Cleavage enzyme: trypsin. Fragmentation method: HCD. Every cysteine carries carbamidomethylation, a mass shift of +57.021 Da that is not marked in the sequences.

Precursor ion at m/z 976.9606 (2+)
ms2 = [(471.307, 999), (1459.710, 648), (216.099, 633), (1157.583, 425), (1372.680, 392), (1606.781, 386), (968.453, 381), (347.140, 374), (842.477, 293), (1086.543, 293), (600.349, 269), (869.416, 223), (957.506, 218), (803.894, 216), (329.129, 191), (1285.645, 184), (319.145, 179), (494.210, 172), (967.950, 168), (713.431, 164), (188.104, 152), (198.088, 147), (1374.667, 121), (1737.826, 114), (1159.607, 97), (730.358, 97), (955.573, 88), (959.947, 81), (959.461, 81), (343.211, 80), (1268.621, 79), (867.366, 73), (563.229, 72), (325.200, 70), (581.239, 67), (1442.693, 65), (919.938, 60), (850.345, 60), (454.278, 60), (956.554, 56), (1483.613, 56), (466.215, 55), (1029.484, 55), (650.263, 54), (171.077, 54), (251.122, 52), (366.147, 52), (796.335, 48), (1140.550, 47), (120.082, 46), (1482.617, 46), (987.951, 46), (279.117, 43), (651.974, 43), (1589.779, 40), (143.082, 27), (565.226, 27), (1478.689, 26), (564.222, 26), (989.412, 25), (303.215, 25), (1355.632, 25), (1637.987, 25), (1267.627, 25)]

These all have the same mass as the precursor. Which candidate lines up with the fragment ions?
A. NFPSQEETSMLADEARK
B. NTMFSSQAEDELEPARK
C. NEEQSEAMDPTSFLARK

NTMFSSQAEDELEPARK, option B. Tally of matched b and y ions: 2 for A, 24 for B and 2 for C.

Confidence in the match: secure
Peak annotations: 120.082: imm. F, 188.104: a2+, 198.088: b2-H2O+, 216.099: b2+, 251.122: MF-CO internal, 279.117: MF internal, 303.215: y2+, 319.145: a3+, 325.200: PAR internal, 329.129: b3-H2O+, 347.140: b3+, 366.147: MFS internal, 454.278: y4-NH3+, 466.215: a4+, 471.307: y4+, 494.210: b4+, 563.229: b5-H2O+, 581.239: b5+, 600.349: y5+, 650.263: b6-H2O+, 713.431: y6+, 730.358: y13++, 796.335: b7+, 803.894: y14++, 842.477: y7+, 850.345: b8-NH3+, 867.366: b8+, 869.416: y15++, 919.938: y16++, 957.506: y8+, 967.950: p-H2O++, 968.453: p-NH3++, 1086.543: y9+, 1140.550: y10-NH3+, 1157.583: y10+, 1267.627: y11-H2O+, 1268.621: y11-NH3+, 1285.645: y11+, 1372.680: y12+, 1442.693: y13-NH3+, 1459.710: y13+, 1482.617: b13+, 1483.613: b13+ 13C, 1606.781: y14+, 1737.826: y15+